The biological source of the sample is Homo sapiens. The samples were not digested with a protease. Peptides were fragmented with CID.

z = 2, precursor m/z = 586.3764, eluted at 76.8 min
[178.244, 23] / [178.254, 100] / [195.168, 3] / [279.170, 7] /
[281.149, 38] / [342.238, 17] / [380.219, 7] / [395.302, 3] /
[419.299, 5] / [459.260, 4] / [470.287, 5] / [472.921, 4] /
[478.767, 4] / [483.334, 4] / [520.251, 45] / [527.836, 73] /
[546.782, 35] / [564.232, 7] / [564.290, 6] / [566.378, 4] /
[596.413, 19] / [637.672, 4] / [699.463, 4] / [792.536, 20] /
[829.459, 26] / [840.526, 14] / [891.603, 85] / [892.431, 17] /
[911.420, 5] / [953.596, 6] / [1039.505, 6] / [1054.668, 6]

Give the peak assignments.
{"281.149": "y_2+ +YV", "380.219": "y_3+ +V", "483.334": "b_4+", "596.413": "b_5+ +L", "792.536": "b_7+ +PV", "891.603": "b_8+ +V", "1054.668": "b_9+ +Y", "527.836": "b_9++", "459.260": "internal-PVVY"}

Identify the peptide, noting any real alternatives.
- KLIQLPVVYV, 0.99

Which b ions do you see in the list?
b4, b5, b7, b8 and b9.